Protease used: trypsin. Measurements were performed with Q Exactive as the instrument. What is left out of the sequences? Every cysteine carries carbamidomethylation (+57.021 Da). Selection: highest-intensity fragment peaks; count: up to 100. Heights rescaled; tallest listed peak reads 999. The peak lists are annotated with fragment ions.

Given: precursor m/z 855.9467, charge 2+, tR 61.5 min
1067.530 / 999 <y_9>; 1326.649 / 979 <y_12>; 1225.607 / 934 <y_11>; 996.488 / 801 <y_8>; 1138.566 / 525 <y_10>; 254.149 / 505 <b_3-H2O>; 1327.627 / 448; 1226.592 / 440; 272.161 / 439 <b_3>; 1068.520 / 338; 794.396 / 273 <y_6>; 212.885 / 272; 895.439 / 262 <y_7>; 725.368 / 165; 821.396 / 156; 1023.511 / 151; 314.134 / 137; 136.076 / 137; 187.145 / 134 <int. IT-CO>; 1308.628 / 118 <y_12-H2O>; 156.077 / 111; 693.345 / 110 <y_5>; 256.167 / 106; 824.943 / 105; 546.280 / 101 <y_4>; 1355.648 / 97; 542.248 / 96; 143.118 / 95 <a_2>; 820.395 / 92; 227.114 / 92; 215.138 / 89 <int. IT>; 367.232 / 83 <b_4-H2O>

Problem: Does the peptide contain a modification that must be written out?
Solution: No modification to report.

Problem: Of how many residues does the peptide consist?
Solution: Residue count: 16.

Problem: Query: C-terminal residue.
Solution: It is arginine (R).

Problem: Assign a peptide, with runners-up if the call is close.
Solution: GITITSAATTTFWQGR [99%]